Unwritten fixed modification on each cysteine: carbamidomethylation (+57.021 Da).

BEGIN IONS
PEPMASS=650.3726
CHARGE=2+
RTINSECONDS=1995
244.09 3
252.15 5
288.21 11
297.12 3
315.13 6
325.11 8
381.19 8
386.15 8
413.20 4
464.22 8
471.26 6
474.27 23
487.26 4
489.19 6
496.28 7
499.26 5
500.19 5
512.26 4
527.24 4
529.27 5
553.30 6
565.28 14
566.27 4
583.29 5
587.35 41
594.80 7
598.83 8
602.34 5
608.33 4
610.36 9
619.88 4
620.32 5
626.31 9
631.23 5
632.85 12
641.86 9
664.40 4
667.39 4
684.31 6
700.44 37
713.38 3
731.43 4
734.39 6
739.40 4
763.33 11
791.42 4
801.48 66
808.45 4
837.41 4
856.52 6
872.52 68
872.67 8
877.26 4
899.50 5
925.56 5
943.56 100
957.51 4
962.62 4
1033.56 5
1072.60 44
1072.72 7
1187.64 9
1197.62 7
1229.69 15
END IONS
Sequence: LNEAATLLADIR 0.99
Molecular formula: C56H98N16O19
Theoretical neutral mass: 1298.7194 Da
Explained intensity: 57%
Backbone bonds with an ion: 7 of 11
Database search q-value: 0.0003
Order taken from the database: L1-N2, A9-R12
Annotation: 474.27: y4+, 587.35: y5+, 700.44: y6+, 801.48: y7+, 872.52: y8+, 943.56: y9+, 1072.60: y10+, 713.38: b7+, 925.56: y9-H2O+, 808.45: b8-H2O+, 641.86: precursor-NH3++, 244.09: internal NE, 297.12: internal NEA-H2O, 315.13: internal NEA

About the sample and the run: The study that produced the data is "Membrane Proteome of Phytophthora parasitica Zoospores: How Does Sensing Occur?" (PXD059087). The sample derives from Phytophthora nicotianae. Conditions of this sample: material: zoospore flagella membrane fraction; time: zoospore stage; medium: V8 liquid medium, then 2% water agar for 7 days, zoospores released in water; extract: membrane-enriched (Mem-PER), SDS-PAGE gel band in-gel tryptic digest. The peptides come from proteins digested with trypsin. Which instrument? timsTOF Pro.